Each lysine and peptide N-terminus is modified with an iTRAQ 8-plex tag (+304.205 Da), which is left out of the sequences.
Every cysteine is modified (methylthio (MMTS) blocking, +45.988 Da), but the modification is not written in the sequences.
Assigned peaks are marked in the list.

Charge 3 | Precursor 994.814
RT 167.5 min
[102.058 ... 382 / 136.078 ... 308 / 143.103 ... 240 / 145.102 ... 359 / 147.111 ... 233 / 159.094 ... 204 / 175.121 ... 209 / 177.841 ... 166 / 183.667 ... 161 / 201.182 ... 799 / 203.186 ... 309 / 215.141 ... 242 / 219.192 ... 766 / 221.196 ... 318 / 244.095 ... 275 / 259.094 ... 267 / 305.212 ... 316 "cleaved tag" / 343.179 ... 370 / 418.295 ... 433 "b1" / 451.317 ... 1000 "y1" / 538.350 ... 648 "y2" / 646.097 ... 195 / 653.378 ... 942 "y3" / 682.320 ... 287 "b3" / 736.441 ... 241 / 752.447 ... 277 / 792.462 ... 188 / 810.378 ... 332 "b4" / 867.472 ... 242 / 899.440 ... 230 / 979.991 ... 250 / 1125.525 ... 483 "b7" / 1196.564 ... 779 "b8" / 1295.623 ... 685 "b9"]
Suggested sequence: LCDQISDAVLDACLEQDTDSK 90%
Chemical formula: C108[13C]14H204N30[15N]2O45S4
Cleavages seen: 9 of 20
Neutral mass: 2981.420 Da

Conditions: The study's record names Lupinus albus and Lupinus mutabilis. Experimental condition: material: embryonic axes; time: 96 h in vitro culture; medium: Heller medium. The digesting enzyme was trypsin. These spectra were measured on Q Exactive.